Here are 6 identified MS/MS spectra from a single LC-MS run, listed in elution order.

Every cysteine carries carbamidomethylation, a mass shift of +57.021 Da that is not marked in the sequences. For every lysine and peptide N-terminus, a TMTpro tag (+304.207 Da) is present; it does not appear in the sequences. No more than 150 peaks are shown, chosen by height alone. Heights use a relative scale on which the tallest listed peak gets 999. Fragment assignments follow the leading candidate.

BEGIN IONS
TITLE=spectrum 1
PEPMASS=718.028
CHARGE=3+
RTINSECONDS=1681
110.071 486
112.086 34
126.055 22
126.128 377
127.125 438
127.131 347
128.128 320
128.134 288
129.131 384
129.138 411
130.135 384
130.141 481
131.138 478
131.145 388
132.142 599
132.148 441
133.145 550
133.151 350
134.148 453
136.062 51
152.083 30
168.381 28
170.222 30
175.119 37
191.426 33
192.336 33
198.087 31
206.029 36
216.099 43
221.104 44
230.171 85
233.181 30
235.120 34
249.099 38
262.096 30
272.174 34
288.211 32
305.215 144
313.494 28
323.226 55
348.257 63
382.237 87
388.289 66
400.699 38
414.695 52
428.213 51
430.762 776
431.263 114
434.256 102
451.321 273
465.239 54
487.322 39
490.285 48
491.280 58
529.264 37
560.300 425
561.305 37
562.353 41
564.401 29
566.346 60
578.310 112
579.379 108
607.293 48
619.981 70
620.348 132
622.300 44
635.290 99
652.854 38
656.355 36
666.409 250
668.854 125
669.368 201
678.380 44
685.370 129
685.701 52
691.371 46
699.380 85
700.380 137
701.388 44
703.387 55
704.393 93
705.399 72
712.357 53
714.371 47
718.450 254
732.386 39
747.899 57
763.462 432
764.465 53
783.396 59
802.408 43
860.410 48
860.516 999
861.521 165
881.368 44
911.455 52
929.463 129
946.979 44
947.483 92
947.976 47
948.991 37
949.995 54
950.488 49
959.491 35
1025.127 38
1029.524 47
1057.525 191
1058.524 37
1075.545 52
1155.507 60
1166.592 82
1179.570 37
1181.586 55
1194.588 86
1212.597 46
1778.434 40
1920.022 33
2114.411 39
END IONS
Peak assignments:
immonium H	110.071
reporter ion	126.128
reporter ion	127.125
reporter ion	127.131
reporter ion	128.128
reporter ion	128.134
reporter ion	129.131
reporter ion	129.138
reporter ion	130.135
reporter ion	130.141
reporter ion	131.138
reporter ion	131.145
reporter ion	132.142
reporter ion	132.148
reporter ion	133.145
reporter ion	133.151
reporter ion	134.148
internal-SQ-H2O	198.087
internal-SQ	216.099
internal-HP	235.120
tag ion	305.215
y4++	382.237
y5++	430.762
y5++ isotope	431.263
b1	434.256
y1	451.321
y6-H2O++	490.285
b2	491.280
b3-H3PO4	560.300
b3-H3PO4 isotope	561.305
y2-NH3	562.353
y2	579.379
internal-PGSQQH	635.290
y3	666.409
parent-H3PO4+++	685.370
parent-H3PO4+++ isotope	685.701
y10++	699.380
parent-NH3+++	712.357
b5-H3PO4	714.371
y11++	747.899
y4	763.462
y4 isotope	764.465
y5	860.516
y5 isotope	861.521
b6-H2O	881.368
b7-H3PO4	929.463
b8-H3PO4	1057.525
b8-H3PO4 isotope	1058.524
b8	1155.507
b9-H3PO4	1194.588
Rank 1: EGS(+79.97)PGSQQHPPSQK (85%); EGSPGS(+79.97)QQHPPSQK (15%)
Mods: phosphorylation on S3 | Share of listed intensity explained: 77% | Protein's organism: Homo sapiens

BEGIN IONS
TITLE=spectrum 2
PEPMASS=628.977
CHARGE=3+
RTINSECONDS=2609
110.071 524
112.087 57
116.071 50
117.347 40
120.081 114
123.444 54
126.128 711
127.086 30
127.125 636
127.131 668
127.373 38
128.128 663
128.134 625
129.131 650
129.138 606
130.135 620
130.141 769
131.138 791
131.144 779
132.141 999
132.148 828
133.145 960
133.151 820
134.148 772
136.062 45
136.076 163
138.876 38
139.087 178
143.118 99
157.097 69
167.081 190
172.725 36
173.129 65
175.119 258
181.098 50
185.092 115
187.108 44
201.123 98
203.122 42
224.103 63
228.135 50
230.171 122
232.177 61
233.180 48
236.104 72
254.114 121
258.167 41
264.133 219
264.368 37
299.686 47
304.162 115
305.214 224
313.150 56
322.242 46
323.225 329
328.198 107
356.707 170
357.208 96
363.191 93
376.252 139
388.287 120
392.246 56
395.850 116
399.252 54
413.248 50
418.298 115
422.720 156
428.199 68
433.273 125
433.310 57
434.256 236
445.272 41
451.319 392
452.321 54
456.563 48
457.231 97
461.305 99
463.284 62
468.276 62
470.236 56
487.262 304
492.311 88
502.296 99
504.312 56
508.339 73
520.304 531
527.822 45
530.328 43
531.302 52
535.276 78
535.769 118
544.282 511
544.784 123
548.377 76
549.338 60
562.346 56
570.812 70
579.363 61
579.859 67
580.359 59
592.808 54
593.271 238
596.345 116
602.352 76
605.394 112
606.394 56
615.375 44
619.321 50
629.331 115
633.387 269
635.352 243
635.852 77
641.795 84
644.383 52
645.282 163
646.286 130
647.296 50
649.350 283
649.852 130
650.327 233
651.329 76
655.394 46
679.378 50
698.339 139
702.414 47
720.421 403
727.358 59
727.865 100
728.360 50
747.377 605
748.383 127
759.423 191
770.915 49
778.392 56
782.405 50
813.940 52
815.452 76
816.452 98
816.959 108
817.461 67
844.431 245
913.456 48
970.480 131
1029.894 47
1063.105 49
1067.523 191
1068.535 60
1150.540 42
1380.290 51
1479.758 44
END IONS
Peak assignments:
immonium R-NH3	112.087
reporter ion	126.128
reporter ion	127.125
reporter ion	127.131
reporter ion	128.128
reporter ion	128.134
reporter ion	129.131
reporter ion	129.138
reporter ion	130.135
reporter ion	130.141
reporter ion	131.138
reporter ion	131.144
reporter ion	132.141
reporter ion	132.148
reporter ion	133.145
reporter ion	133.151
reporter ion	134.148
immonium Y	136.076
y1	175.119
tag ion	305.214
internal-PQS	313.150
b1	376.252
y7++	422.720
b2	433.273
y8-H3PO4++	457.231
y4-NH3	470.236
y4	487.262
a3	492.311
b3-H2O	502.296
b3	520.304
a4	605.394
a4 isotope	606.394
b4-H2O	615.375
b4	633.387
y5	650.327
y5 isotope	651.329
b5-H2O	702.414
b5	720.421
y6	747.377
y6 isotope	748.383
y7	844.431
y8-H3PO4	913.456
y9-H3PO4	970.480
y10-H3PO4	1067.523
y10-H3PO4 isotope	1068.535
Rank 1: AGSISPGS(+79.97)PPYPQSR (99%)
Mods: phosphorylation on S8 | Share of listed intensity explained: 62% | Protein's organism: Homo sapiens

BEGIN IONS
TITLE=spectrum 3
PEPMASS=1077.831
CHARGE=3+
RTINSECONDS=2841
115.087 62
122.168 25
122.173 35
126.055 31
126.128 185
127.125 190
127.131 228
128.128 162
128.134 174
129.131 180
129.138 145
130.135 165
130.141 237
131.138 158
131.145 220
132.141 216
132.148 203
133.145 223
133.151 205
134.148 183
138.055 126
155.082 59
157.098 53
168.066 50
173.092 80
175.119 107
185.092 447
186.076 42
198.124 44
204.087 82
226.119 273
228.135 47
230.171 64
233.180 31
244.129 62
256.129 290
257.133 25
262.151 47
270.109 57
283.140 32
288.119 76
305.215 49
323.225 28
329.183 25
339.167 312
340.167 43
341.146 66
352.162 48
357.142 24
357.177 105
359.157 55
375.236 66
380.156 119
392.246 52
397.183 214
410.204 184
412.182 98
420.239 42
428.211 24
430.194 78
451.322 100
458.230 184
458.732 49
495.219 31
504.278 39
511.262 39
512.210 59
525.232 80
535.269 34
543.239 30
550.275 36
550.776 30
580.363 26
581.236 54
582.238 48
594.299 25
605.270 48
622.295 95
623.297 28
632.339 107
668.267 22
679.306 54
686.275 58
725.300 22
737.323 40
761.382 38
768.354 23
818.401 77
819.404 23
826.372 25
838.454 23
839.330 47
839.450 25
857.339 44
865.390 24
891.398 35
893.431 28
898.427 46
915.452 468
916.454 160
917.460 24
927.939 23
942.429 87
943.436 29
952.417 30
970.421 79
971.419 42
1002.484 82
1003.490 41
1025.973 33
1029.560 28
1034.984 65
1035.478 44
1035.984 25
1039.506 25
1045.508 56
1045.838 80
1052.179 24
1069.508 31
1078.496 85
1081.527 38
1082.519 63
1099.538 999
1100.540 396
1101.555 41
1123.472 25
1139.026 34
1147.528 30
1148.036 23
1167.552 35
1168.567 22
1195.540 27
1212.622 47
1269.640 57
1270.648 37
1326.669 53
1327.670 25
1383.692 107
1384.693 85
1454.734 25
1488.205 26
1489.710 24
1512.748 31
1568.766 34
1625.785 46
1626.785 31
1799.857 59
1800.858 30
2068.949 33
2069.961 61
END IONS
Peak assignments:
reporter ion	126.128
reporter ion	127.125
reporter ion	127.131
reporter ion	128.128
reporter ion	128.134
reporter ion	129.131
reporter ion	129.138
reporter ion	130.135
reporter ion	130.141
reporter ion	131.138
reporter ion	131.145
reporter ion	132.141
reporter ion	132.148
reporter ion	133.145
reporter ion	133.151
reporter ion	134.148
tag ion	305.215
a1	392.246
b1	420.239
y1	451.322
b2	535.269
y2	580.363
a3	594.299
b3	622.295
b3 isotope	623.297
y4	838.454
y4 isotope	839.450
b5	865.390
b13++	1082.519
b7	1123.472
y7	1167.552
Rank 1: DDSNEEENKDS(+79.97)LVDDEEEK (90%)
Mods: phosphorylation on S11 | Share of listed intensity explained: 29% | Protein's organism: Homo sapiens

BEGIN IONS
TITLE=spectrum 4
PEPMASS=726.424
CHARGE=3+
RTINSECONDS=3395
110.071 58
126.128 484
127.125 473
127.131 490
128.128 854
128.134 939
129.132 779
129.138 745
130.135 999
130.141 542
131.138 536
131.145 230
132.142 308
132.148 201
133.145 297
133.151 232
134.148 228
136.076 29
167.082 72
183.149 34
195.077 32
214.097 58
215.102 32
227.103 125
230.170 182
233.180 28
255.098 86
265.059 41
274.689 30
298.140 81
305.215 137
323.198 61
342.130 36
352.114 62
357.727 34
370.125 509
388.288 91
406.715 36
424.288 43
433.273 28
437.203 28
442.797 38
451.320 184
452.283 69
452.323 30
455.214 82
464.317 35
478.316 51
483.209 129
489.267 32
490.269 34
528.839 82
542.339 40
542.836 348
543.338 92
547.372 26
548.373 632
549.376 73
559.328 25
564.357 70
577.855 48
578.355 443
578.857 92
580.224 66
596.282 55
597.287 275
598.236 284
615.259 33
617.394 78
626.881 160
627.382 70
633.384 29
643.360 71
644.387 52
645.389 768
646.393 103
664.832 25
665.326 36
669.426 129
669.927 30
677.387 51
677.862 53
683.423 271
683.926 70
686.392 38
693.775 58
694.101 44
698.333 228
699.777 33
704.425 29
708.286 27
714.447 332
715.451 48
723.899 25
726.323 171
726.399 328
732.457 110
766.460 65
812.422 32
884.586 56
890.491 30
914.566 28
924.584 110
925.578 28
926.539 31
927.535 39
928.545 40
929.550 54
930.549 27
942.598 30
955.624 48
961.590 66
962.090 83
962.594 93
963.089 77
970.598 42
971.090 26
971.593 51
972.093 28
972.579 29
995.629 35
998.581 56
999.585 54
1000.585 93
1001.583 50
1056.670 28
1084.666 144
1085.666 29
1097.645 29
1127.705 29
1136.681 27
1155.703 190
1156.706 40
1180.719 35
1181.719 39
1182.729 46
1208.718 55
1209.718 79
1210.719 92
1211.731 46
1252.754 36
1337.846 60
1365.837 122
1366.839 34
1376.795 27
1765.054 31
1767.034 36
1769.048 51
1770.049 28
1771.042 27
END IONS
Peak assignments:
reporter ion	126.128
reporter ion	127.125
reporter ion	127.131
reporter ion	128.128
reporter ion	128.134
reporter ion	129.132
reporter ion	129.138
reporter ion	130.135
reporter ion	130.141
reporter ion	131.138
reporter ion	131.145
reporter ion	132.142
reporter ion	132.148
reporter ion	133.145
reporter ion	133.151
reporter ion	134.148
internal-PS(+79.97)	265.059
y2++	274.689
internal-EAP	298.140
tag ion	305.215
y4-H3PO4++	357.727
y4++	406.715
a1	424.288
b2++	442.797
y1	451.320
b1	452.283
y1 isotope	452.323
b3++	478.316
b4++	542.836
b4++ isotope	543.338
y2	548.373
y2 isotope	549.376
b5++	578.355
b5++ isotope	578.857
y3-H3PO4	617.394
b6++	626.881
b6++ isotope	627.382
b7++	683.423
b7++ isotope	683.926
internal-KAEA	704.425
y4-H3PO4	714.447
y4-H3PO4 isotope	715.451
b9-H3PO4++	766.460
y4	812.422
b2	884.586
y6-H3PO4	924.584
b3	955.624
y7-H3PO4	995.629
a4	1056.670
b4	1084.666
b4 isotope	1085.666
a5	1127.705
b5	1155.703
b5 isotope	1156.706
b6	1252.754
a7	1337.846
b7	1365.837
b7 isotope	1366.839
Rank 1: FKAEAPLPS(+79.97)PK (99%)
Mods: phosphorylation on S9 | Share of listed intensity explained: 65% | Protein's organism: Homo sapiens

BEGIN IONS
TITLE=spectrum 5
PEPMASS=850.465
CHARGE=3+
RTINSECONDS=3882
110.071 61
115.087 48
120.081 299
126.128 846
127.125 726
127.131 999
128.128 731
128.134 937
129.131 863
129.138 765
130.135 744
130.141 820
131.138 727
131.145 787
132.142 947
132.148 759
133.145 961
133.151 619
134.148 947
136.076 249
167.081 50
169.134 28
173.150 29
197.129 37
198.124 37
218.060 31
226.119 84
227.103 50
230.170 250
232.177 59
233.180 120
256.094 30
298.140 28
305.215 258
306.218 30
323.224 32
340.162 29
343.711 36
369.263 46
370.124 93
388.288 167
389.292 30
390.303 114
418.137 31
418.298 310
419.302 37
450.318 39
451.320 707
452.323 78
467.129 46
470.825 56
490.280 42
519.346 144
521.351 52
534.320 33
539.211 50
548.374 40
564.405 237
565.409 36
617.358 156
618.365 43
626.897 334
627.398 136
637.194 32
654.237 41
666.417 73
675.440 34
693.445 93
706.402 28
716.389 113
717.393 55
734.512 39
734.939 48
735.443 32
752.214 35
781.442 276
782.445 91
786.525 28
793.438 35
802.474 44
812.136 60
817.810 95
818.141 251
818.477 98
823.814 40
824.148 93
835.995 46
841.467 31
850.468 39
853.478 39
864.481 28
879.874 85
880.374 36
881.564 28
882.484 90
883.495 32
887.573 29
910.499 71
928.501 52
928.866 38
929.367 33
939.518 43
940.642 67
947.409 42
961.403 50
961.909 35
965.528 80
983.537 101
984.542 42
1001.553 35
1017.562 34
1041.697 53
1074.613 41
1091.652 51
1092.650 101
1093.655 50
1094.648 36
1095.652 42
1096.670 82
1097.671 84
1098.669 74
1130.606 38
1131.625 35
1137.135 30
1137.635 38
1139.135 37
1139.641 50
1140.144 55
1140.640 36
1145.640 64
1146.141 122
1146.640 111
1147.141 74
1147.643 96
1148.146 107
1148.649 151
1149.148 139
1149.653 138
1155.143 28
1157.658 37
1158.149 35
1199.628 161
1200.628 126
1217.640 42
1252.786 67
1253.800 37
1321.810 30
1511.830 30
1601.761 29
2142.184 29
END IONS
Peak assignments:
immonium F	120.081
reporter ion	126.128
reporter ion	127.125
reporter ion	127.131
reporter ion	128.128
reporter ion	128.134
reporter ion	129.131
reporter ion	129.138
reporter ion	130.135
reporter ion	130.141
reporter ion	131.138
reporter ion	131.145
reporter ion	132.142
reporter ion	132.148
reporter ion	133.145
reporter ion	133.151
reporter ion	134.148
tag ion	305.215
tag ion isotope	306.218
a1	390.303
b1	418.298
b1 isotope	419.302
y1	451.320
y1 isotope	452.323
y3++	470.825
b2	519.346
y4++	521.351
y6++	626.897
y6++ isotope	627.398
b3	666.417
y8-H3PO4++	734.939
y8-H3PO4++ isotope	735.443
b4	781.442
b4 isotope	782.445
internal-PNTGK	802.474
parent-H3PO4+++	817.810
parent-H3PO4+++ isotope	818.141
parent-H3PO4+++ 2nd isotope	818.477
y10-H3PO4++	835.995
parent+++	850.468
b5-H2O	864.481
b5	882.484
b5 isotope	883.495
y3	940.642
b6-H2O	965.528
b6	983.537
b6 isotope	984.542
y13-H3PO4++	1017.562
y4	1041.697
b7	1130.606
b8-H3PO4	1199.628
b8-H3PO4 isotope	1200.628
y6	1252.786
y6 isotope	1253.800
y7-H3PO4	1321.810
Rank 1: LTFDTTFS(+79.97)PNTGKK (99%)
Mods: phosphorylation on S8 | Share of listed intensity explained: 75% | Protein's organism: Homo sapiens

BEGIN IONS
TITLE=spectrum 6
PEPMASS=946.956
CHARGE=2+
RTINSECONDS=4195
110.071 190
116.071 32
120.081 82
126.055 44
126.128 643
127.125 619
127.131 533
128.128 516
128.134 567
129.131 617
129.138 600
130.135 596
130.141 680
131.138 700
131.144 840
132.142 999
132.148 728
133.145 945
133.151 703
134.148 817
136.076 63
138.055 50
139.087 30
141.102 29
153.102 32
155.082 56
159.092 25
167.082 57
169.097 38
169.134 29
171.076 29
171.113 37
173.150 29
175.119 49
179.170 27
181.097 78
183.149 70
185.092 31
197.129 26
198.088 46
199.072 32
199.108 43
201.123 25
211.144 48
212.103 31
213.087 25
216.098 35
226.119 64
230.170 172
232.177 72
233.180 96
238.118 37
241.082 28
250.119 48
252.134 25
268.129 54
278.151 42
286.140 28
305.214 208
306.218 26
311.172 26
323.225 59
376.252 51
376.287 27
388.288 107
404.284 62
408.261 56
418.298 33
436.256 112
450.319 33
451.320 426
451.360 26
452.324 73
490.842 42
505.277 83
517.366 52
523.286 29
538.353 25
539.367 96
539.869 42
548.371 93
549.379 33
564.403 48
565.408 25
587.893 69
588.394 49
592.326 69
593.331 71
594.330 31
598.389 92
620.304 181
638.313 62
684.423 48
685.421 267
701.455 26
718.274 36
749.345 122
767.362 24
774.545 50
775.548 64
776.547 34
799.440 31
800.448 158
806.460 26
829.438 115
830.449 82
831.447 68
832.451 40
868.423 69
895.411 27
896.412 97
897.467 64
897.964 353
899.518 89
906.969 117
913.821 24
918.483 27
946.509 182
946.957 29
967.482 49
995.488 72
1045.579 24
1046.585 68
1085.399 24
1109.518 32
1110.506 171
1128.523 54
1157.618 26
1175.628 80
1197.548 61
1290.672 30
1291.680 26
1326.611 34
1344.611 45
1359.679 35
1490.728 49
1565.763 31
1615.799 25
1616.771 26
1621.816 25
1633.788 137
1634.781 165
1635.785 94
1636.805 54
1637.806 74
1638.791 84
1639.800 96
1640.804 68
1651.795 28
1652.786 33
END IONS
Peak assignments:
immonium F	120.081
reporter ion	126.128
reporter ion	127.125
reporter ion	127.131
reporter ion	128.128
reporter ion	128.134
reporter ion	129.131
reporter ion	129.138
reporter ion	130.135
reporter ion	130.141
reporter ion	131.138
reporter ion	131.144
reporter ion	132.142
reporter ion	132.148
reporter ion	133.145
reporter ion	133.151
reporter ion	134.148
tag ion	305.214
tag ion isotope	306.218
a1	408.261
b1	436.256
y1	451.320
y1 isotope	452.324
b2-H3PO4	505.277
y2	598.389
b3-H3PO4	620.304
y3	685.421
b3	718.274
b4-H3PO4	749.345
y4	800.448
b5-H3PO4	896.412
parent-H3PO4++	897.964
y5	899.518
parent++	946.957
b6-H3PO4	995.488
y6	1046.585
b7-H3PO4	1110.506
y7-H2O	1157.618
y7	1175.628
b8-H3PO4	1197.548
b9-H3PO4	1344.611
y9-H3PO4	1359.679
Rank 1: MS(+79.97)DEFVDSFK (99%)
Mods: phosphorylation on S2 | Share of listed intensity explained: 71% | Protein's organism: Homo sapiens

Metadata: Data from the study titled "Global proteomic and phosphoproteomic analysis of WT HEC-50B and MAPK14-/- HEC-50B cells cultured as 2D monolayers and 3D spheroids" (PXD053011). Sample from Homo sapiens. The digestion used trypsin. Spectra from Orbitrap Exploris 480, fragmentation method HCD.